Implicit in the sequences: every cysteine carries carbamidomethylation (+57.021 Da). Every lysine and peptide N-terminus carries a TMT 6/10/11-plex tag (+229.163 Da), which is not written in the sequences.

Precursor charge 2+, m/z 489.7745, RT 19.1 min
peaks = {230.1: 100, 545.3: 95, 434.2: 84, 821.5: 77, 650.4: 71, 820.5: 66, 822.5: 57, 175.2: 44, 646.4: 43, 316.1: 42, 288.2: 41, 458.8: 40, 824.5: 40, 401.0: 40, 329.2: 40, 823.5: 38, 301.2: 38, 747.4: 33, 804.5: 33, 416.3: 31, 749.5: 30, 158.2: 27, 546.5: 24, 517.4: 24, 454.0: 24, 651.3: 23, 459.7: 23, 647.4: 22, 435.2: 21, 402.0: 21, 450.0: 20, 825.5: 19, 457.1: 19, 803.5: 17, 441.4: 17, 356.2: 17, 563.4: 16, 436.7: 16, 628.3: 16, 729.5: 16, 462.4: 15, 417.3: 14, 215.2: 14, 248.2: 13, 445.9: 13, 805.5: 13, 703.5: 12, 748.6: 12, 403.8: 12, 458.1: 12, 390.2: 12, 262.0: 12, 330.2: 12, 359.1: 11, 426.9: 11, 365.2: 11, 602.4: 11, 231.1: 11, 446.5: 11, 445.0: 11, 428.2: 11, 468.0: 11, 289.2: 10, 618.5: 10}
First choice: VSETTGR
Match confidence: secure
Elemental formula: C37[13C]4H72N11[15N]O15; Calculated monoisotopic mass: 977.5345 Da; Mass error: -0.0 ppm; Intensity explained: 40%; Bonds covered: 6 of 6; From protein: Elongation factor G, mitochondrial (PCAL00307_LOCUS8119, A0A7S4E6M3); Protein positions: 38-44; Protein's organism: Pelagomonas calceolata; Measured neutral mass: 977.534 Da
Assigned peaks:
175.2	y1
301.2	a1
329.2	b1
416.3	b2
434.2	y4
435.2	y4 isotope
517.4	a3
545.3	b3
546.5	b3 isotope
563.4	y5
628.3	b4-H2O
646.4	b4
647.4	b4 isotope
650.4	y6
651.3	y6 isotope
729.5	b5-H2O
747.4	b5
748.6	b5 isotope
804.5	b6
805.5	b6 isotope

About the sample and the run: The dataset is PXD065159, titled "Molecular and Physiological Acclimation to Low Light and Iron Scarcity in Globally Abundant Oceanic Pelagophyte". The sample analysed here came from Pelagomonas calceolata. Conditions of this sample: strain: CCMP1756; material: cells; medium: Aquil synthetic seawater; mixed conditions: iron replete, deplete and resupply at high and low light, day and night, plus pooled reference; fraction: 9. For digestion, trypsin was used. These are CID spectra acquired on LTQ Orbitrap Velos. Low-resolution MS/MS; allow 0.5 m/z on fragment masses.